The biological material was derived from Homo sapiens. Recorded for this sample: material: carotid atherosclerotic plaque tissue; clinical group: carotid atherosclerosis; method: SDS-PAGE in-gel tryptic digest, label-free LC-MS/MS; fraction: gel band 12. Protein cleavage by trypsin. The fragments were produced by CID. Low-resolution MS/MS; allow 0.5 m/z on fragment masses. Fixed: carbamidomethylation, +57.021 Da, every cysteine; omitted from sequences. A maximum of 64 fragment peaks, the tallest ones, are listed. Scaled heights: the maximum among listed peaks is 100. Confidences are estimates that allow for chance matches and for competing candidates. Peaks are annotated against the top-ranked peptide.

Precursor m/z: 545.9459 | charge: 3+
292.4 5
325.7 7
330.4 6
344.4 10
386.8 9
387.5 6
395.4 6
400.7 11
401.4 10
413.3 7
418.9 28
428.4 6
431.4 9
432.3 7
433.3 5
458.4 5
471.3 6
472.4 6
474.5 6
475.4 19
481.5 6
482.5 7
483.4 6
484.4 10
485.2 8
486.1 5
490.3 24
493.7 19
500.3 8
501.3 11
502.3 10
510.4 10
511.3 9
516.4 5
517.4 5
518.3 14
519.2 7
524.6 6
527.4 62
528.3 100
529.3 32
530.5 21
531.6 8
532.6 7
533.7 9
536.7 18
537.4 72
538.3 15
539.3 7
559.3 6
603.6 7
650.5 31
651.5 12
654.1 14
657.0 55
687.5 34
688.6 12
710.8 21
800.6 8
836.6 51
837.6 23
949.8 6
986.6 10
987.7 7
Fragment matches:
537.4,y4
650.5,y5 +L
836.6,y7 +N(deam)A
418.9,y7++
949.8,y8 +L
475.4,y8++
603.6,y10++ +QQ
654.1,y11++ +T
710.8,y12++ +L
330.4,b3 +SEL
431.4,b4 +T
559.3,b5 +Q
687.5,b6 +Q
800.6,b7 +L
400.7,b7++
458.4,b8++ +N(deam)
986.6,b9 +A
493.7,b9++
413.3,b4-H2O
538.3,y4 iso1
651.5,y5 iso1
688.6,b6 iso1
837.6,y7 iso1
987.7,b9 iso1
Proposed peptide: SELTQQLN(deam)ALFQDK, probability 98%
Molecular formula: C71H114N18O26; Calculated mass: 1634.8152 Da; Error: +0.4 ppm; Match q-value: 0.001; Protein match: Apolipoprotein A-IV (APOA4, P06727); Protein positions: 52-65; Species: Homo sapiens; Order not fixed by the main ion series: S1-E2, F11-K14